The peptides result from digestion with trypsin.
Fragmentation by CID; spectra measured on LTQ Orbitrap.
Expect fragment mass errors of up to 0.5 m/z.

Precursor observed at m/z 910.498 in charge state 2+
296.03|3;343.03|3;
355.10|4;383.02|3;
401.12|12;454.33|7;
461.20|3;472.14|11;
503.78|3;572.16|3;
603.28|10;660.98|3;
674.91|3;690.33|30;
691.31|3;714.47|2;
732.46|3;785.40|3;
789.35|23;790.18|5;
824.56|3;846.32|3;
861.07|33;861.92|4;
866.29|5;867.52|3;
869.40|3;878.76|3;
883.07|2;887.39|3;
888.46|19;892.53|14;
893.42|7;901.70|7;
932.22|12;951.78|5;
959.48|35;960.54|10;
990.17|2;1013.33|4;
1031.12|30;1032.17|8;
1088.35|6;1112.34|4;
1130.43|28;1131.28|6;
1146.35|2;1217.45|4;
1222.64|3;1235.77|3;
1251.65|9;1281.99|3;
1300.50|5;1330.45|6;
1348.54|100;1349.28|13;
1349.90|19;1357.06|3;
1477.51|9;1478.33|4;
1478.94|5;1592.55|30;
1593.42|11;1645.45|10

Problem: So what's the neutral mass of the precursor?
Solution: 1818.981 Da, from (m/z − 1.00728) × 2.

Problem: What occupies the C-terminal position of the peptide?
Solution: That is arginine (R).

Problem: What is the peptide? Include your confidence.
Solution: VKDEPYEAVVSTTLLR - very high, 99%

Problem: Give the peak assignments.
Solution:
ion	m/z
b3	343.03
y3-H2O	383.02
y3	401.12
b4	472.14
y5	603.28
y12++	674.91
y6	690.33
y6 M+1	691.31
y7	789.35
y7 M+1	790.18
y15++ or b7	861.07
y8	888.46
b8	932.22
y9	959.48
y9 M+1	960.54
b9-H2O	1013.33
b9	1031.12
b9 M+1	1032.17
y10	1088.35
b10-H2O	1112.34
b10	1130.43
b10 M+1	1131.28
b11	1217.45
y11	1251.65
b12-H2O	1300.50
y12-H2O	1330.45
y12	1348.54
y13	1477.51
y13 M+1	1478.33
y14	1592.55
y14 M+1	1593.42
b15	1645.45